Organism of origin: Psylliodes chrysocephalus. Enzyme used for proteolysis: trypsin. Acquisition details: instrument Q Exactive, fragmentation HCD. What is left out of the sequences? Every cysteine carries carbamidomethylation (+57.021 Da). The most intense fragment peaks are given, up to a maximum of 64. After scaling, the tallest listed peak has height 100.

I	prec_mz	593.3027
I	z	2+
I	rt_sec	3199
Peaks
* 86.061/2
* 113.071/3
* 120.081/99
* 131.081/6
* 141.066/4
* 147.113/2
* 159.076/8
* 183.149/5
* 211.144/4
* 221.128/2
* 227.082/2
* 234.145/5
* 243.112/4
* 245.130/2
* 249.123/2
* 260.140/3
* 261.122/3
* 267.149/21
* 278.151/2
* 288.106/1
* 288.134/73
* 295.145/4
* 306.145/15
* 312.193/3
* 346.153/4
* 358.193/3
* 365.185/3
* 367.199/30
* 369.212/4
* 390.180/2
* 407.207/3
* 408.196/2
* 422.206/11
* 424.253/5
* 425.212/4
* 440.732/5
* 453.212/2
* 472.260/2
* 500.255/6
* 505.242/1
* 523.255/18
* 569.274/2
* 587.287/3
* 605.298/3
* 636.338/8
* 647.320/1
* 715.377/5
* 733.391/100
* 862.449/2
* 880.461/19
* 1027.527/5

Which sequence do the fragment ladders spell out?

Given a precursor m/z of 593.3027 and a charge of 2+, the neutral mass equals 1184.591 Da.

The y ions, taken from the C-terminus, build up from water plus a proton (19.018):
y1 147.113: +128.095 = K
y2 234.145: +87.032 = S
y3 365.185: +131.040 = M
y4 422.206: +57.021 = G
y5 523.255: +101.049 = T
y6 636.338: +113.083 = L/I
y7 733.391: +97.053 = P
y8 880.461: +147.070 = F
y9 1027.527: +147.066 = F
Last y ion to whole peptide (MH+): 158.07 = a gap, perhaps A + S, or G + T

b ions in order from the N-terminus, measured from a proton (1.007):
b2 159.076: +158.069 = a gap, perhaps A + S, or G + T
b3 306.145: +147.069 = F
b4 453.212: +147.067 = F

So far the sequence reads [158.069]FFPLTGMSK, with masses in place of the unread parts. I and L are not distinguished.

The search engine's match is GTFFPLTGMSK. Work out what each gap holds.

158.069 Da is GT, whose residues add up to 158.069.
Calculated mass 1184.590 Da; observed 1184.591 Da.

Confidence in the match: 99%
Fragment ions: 120.081 [imm. F] | 131.081 [a2] | 141.066 [b2-H2O] | 147.113 [y1] | 159.076 [b2] | 183.149 [PL-CO internal] | 211.144 [PL internal] | 221.128 [TF-CO internal] | 234.145 [y2] | 245.130 [FP internal] | 249.123 [TF internal] | 267.149 [FF-CO internal] | 278.151 [a3] | 288.134 [b3-H2O] | 295.145 [FF internal] | 306.145 [b3] | 312.193 [PLT internal] | 358.193 [y7-H2O(2+)] | 365.185 [y3] | 367.199 [y7(2+)] | 369.212 [PLTG internal] | 422.206 [y4] | 440.732 [y8(2+)] | 453.212 [b4] | 500.255 [PLTGM internal] | 505.242 [y5-H2O] | 523.255 [y5] | 587.287 [PLTGMS internal] | 636.338 [y6] | 715.377 [y7-H2O] | 733.391 [y7] | 862.449 [y8-H2O] | 880.461 [y8] | 1027.527 [y9]